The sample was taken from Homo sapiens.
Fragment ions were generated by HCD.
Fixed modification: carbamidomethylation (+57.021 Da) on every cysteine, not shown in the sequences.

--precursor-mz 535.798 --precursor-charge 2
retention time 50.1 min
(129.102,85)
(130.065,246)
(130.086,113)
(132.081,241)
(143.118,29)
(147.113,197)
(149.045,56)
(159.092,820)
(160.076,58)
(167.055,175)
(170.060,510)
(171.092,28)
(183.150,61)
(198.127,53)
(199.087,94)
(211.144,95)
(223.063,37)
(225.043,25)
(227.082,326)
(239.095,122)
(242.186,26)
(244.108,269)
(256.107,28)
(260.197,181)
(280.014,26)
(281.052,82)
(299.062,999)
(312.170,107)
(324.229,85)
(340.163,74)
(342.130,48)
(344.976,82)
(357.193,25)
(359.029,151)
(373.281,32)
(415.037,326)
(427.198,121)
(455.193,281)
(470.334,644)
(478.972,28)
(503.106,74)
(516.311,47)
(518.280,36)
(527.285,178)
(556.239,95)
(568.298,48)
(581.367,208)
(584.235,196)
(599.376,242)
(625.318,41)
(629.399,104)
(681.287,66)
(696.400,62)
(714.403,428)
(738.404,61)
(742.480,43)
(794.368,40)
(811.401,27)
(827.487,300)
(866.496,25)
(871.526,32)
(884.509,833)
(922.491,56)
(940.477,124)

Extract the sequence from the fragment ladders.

Precursor at m/z 535.798 and 2+, hence neutral mass 1069.581 Da.

The y series goes from the C-terminus, and its starting value is water plus a proton (19.018):
y1 147.113: +128.095 = K
y2 260.197: +113.084 = L/I
y3 373.281: +113.084 = L/I
y4 470.334: +97.053 = P
y5 599.376: +129.042 = E
y6 714.403: +115.027 = D
y7 827.487: +113.084 = L/I
y8 884.509: +57.022 = G
Spacing between the final y ion and MH+: 186.08 = W

b series, read from the N-terminus, beginning at a proton (1.007):
b2 244.108: +243.101 = a gap that may be D + Q, or E + N, or G + W (this step gives no order)
b3 357.193: +113.085 = L/I
b(n) 811.401: +454.208 = unidentified residues
Going from the last b ion to the whole peptide (MH+ minus water): 241.18 = a gap that may be K + L/I (this step gives no order)

With a calculated mass of 1069.581 Da, WGLDEPLLK is the matched peptide. Telling L from I takes more than these masses.

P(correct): 0.99
Ion assignments: 129.102 [y1-H2O], 130.086 [y1-NH3], 147.113 [y1], 159.092 [immonium W], 183.150 [internal-PL-CO], 211.144 [internal-PL], 242.186 [y2-H2O], 244.108 [b2], 260.197 [y2], 324.229 [internal-PLL], 342.130 [internal-DEP], 357.193 [b3], 373.281 [y3], 470.334 [y4], 527.285 [p-NH3^2], 581.367 [y5-H2O], 599.376 [y5], 714.403 [y6], 811.401 [b7], 827.487 [y7], 866.496 [y8-H2O], 884.509 [y8]